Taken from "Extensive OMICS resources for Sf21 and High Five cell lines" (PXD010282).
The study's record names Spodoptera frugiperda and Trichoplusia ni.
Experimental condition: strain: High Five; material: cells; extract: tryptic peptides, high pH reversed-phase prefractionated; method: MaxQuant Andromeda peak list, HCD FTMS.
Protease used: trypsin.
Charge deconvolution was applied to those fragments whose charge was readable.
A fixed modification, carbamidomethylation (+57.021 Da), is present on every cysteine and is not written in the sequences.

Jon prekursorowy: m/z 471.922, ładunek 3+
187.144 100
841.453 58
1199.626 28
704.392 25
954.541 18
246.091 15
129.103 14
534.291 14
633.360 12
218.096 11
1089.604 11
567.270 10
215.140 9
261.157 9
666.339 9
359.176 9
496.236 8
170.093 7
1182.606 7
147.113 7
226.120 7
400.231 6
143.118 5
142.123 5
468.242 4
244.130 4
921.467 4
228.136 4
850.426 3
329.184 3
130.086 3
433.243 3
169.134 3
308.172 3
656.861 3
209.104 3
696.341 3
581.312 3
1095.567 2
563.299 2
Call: TINMIHAVTTANK [confident, 99%]
Modifications: none
Chemical formula: C60H104N18O19S
Monoisotopic mass: 1412.7446 Da
Matched intensity: 81%
Backbone bonds with an ion: 11 of 12
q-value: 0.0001
Protein: EIF-2-alpha kinase activator GCN1 (LOC113504678, A0A7E5WRW0)
Neutral mass: 1412.744 Da
Peak annotations: 129.103 y1-H2O, 130.086 y1-NH3, 147.113 y1, 187.144 a2, 209.104 int(HA), 215.140 b2, 218.096 int(NM-CO), 228.136 int(IN), 244.130 y2-NH3, 246.091 int(NM), 261.157 y2, 308.172 int(HAV), 329.184 b3, 359.176 int(INM), 433.243 y4, 496.236 int(NMIH), 534.291 y5, 633.360 y6, 656.861 y12++, 704.392 y7, 841.453 y8, 954.541 y9, 1182.606 y11-NH3, 1199.626 y11